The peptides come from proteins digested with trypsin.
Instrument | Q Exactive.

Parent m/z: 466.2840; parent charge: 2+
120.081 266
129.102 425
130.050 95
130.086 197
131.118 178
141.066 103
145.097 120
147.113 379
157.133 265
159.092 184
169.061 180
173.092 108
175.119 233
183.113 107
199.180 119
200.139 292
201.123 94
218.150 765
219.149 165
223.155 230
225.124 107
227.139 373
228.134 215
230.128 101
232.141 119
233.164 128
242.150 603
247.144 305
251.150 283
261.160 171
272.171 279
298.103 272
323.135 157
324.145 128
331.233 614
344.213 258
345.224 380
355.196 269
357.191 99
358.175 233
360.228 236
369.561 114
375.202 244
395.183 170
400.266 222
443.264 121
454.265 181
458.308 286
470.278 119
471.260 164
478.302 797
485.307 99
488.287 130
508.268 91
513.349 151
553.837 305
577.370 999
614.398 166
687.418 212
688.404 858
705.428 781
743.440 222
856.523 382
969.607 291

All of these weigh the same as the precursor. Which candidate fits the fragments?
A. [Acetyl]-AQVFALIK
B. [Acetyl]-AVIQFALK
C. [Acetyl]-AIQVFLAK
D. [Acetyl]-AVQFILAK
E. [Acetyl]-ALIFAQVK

It's C: [Acetyl]-AIQVFLAK. Matches (b and y ions) = 1 for A, 5 for B, 9 for C, 4 for D and 3 for E.

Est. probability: 0.99
Fragment ions: y1 147.113, y2 218.150, y3 331.233, y4 478.302, y5 577.370, y6 705.428, b2 227.139, b3 355.196, b4 454.265, y1-H2O 129.102, y1-NH3 130.086, y2-H2O 200.139, y2-NH3 201.123, y6-NH3 688.404, int VFL 360.228, int QVF 375.202, int IQVF 488.287, imm F 120.081, y2 isotope 219.149